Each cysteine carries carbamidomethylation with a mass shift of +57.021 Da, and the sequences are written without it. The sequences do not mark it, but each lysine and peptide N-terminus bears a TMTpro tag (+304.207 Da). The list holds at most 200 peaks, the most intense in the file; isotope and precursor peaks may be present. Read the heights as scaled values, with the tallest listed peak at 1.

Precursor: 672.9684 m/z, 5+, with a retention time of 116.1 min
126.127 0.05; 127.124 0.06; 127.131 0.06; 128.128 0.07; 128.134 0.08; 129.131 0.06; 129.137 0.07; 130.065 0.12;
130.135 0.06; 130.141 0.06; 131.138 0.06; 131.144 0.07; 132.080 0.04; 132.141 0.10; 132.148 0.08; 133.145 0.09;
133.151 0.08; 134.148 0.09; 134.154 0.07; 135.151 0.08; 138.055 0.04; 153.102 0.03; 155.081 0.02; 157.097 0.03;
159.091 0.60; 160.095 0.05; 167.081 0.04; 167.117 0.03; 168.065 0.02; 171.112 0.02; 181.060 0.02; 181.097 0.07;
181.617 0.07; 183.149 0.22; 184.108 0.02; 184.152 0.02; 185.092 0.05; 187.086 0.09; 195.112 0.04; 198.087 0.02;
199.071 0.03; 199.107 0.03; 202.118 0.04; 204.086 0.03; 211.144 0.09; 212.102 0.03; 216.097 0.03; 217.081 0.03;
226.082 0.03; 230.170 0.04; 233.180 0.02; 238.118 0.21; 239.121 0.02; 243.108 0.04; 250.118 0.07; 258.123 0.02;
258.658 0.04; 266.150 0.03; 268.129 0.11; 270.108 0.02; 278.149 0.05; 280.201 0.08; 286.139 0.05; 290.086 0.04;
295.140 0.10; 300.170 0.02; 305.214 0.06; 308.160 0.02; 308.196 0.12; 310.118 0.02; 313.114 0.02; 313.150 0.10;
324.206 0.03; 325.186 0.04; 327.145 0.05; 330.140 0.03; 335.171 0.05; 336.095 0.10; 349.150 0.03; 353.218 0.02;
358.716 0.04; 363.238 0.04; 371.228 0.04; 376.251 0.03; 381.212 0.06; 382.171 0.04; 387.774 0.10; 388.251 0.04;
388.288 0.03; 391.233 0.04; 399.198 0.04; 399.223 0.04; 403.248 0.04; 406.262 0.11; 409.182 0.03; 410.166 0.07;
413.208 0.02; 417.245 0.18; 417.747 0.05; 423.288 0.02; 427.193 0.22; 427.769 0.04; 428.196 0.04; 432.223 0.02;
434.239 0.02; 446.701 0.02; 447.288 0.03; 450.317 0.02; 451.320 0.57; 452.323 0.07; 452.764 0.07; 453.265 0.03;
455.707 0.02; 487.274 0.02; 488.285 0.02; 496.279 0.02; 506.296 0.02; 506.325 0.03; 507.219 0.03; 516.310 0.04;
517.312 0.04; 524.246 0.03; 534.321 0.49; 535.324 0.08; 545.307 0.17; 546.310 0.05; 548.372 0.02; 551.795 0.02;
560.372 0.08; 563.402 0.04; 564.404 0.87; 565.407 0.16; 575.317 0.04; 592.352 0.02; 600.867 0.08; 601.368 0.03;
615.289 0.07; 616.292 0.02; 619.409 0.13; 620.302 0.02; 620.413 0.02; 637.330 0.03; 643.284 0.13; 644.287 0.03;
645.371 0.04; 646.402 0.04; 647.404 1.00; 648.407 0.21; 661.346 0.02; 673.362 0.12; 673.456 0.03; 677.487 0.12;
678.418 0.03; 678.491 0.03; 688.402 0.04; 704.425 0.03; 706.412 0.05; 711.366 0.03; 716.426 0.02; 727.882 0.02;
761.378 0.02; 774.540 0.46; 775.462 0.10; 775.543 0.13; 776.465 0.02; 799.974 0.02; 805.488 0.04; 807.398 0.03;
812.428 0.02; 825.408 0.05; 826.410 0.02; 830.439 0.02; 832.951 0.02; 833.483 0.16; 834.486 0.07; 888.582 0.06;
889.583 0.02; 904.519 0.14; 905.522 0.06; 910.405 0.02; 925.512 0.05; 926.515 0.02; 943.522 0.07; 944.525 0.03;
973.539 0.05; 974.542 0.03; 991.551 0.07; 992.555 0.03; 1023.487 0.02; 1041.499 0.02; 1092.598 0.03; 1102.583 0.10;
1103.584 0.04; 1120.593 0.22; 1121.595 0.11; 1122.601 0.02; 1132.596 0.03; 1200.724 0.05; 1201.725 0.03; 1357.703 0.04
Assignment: TQLWASEPGT(ph)PPLPTSLPSQNPILK
Estimated confidence: 80%
Also possible: TQLWASEPGTPPLPTS(ph)LPSQNPILK 10%; TQLWASEPGTPPLPT(ph)SLPSQNPILK 5%
These differ only in where the modification sits.
Protein match: Serrate RNA effector molecule homolog (SRRT, Q9BXP5)
Organism: Homo sapiens
Peak labels, taking the likeliest candidate: y1+ +K (451.320) | y2+ +L (564.404) | y3+ +I (677.487) | y4+ +P (774.540) | y4++ (387.774) | y5+ +N (888.582) | y8+ +PSQ (1200.724) | y8++ (600.867) | y12++ (799.974) | y22++ (1357.703) | b1+ +T (406.262) | b2+ +Q (534.321) | b3+ +L (647.404) | b4+ +W (833.483) | b5+ +A (904.519) | b6+ +S (991.551) | b7+ +E (1120.593) | y8-NH3++ (592.352) | b2-H2O+ (516.310) | b6-H2O+ (973.539) | b7-H2O+ (1102.583) | a2+ (506.325) | a3+ (619.409) | a4+ (805.488) | a7+ (1092.598) | internal PG (155.081) | internal PS-CO (157.097) | internal PS-H2O (167.081) | internal PP-CO (167.117) | internal PT-CO (171.112) | internal PT-H2O (181.097) | internal PL-CO (183.149) | internal NP-CO (184.108) | internal PS (185.092) | internal PP (195.112) | internal SQ-H2O (198.087) | internal SE-H2O (199.071) | internal PT (199.107) | internal PL (211.144) | internal NP (212.102) | internal SQ (216.097) | internal SE (217.081) | internal QN (243.108) | internal WA (258.123) | internal PTS-H2O (268.129) | internal PTS (286.139) | internal PSQ-H2O (295.140) | internal LW (300.170) | internal PPL (308.196) | internal PSQ (313.150) | internal NPI (325.186) | internal SQN (330.140) | internal PGT(ph) (336.095) | internal LPTS (399.223) | internal PSQN (427.193) | internal PLPTS (496.279) | internal PPLPT (506.296) | internal PSQNP (524.246) | internal PSQNPI (637.330) | internal PGT(ph)PPL (643.284) | imm W (159.091) | whole tag (305.214) | reporter (126.127) | reporter (127.124) | reporter (127.131) | reporter (128.128) | reporter (128.134) | reporter (129.131) | reporter (129.137) | reporter (130.135) | reporter (130.141) | reporter (131.138) | reporter (131.144) | reporter (132.141) | reporter (132.148) | reporter (133.145) | reporter (133.151) | reporter (134.148) | reporter (134.154) | reporter (135.151) | imm W iso1 (160.095) | internal PL-CO iso1 (184.152) | internal PSQN iso1 (428.196) | y1+ iso1 (452.323) | b2+ iso1 (535.324) | y2+ iso1 (565.407) | y8++ iso1 (601.368) | a3+ iso1 (620.413) | internal PGT(ph)PPL iso1 (644.287) | b3+ iso1 (648.407) | y3+ iso1 (678.491) | y4+ iso1 (775.543) | b4+ iso1 (834.486) | y5+ iso1 (889.583) | b5+ iso1 (905.522) | b6-H2O+ iso1 (974.542) | b6+ iso1 (992.555) | b7-H2O+ iso1 (1103.584) | b7+ iso1 (1121.595) | b7+ iso2 (1122.601) | y8+ iso1 (1201.725)

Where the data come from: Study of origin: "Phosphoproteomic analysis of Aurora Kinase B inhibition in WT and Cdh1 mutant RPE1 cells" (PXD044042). The biological material was derived from Homo sapiens. The sample: strain: RPE1; material: cells; tmt mix: wild type and Cdh1 mutant, barasertib and untreated. Proteolysis: trypsin. The peptide ions were fragmented by HCD; the mass spectrometer was Orbitrap Eclipse.